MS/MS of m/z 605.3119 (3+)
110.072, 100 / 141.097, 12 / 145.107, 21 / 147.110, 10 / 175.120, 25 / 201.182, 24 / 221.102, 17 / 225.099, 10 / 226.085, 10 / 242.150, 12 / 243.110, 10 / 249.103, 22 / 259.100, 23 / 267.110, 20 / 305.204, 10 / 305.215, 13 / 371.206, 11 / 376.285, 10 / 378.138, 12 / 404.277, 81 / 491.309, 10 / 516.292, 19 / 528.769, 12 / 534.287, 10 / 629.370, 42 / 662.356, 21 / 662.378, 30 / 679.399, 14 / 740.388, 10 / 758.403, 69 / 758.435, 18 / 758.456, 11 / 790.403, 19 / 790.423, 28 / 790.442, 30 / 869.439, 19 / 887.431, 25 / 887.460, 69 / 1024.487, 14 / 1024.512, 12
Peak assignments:
| m/z | ion |
|---|---|
| 110.07 | imm H |
| 175.12 | y1 |
| 242.15 | LQ internal |
| 243.11 | NQ internal |
| 259.10 | SGN internal |
| 267.11 | HE internal |
| 371.21 | y3-NH3 |
| 376.29 | a1 |
| 404.28 | b1 |
| 491.31 | b2 |
| 516.29 | y4 |
| 528.77 | b7++ |
| 629.37 | y5 |
| 662.38 | b4 |
| 758.40 | y6 |
| 790.44 | b5 |
| 869.44 | y7-H2O |
| 887.46 | y7 |
| 1024.51 | y8 |
Candidate: (itraq8)-VSGNQHEELQNVR (0.99)
Modifications: an iTRAQ 8-plex tag on the N-terminus
Formula: C68[13C]7H124N25[15N]O26
Mass error: -13.6 ppm
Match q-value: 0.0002
Measured neutral mass: 1812.914 Da

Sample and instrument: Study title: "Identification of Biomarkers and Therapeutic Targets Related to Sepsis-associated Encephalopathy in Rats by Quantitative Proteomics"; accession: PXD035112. The sample derives from Rattus norvegicus. Experimental condition: strain: Sprague-Dawley; material: whole brain tissue; time: 24 h after surgery; mixed groups: cecal ligation and puncture sepsis and sham surgery. Enzymatic digestion was performed using trypsin. What were the spectra measured on? TripleTOF 5600.